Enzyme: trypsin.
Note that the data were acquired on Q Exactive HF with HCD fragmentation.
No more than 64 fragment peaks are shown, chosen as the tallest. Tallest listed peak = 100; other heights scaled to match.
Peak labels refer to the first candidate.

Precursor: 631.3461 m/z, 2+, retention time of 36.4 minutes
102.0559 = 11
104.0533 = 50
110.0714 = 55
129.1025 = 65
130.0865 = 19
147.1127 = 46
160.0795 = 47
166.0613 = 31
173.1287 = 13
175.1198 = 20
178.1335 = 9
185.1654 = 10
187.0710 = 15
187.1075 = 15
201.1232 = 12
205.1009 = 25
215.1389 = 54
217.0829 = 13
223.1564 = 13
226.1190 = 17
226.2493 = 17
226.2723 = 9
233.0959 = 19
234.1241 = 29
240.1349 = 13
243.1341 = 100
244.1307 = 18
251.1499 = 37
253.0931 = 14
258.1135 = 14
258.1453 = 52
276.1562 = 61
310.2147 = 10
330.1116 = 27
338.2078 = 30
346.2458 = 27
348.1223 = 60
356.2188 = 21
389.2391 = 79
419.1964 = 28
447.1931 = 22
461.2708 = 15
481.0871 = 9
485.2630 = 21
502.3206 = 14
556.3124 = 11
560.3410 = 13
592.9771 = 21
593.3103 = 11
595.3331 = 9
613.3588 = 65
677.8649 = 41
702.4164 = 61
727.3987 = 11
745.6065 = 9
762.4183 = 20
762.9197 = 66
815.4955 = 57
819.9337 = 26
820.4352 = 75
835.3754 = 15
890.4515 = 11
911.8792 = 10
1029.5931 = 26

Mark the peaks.
104.0533  immonium M
129.1025  y1-H2O
130.0865  y1-NH3
147.1127  y1
201.1232  y2-NH3
205.1009  a2
233.0959  b2
330.1116  b3-H2O
346.2458  y3
348.1223  b3
419.1964  a4
447.1931  b4
461.2708  y4
560.3410  y5
702.4164  y7
815.4955  y8
1029.5931  y10

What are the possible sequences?
MTDVIAAVDKAK
P(correct): 99%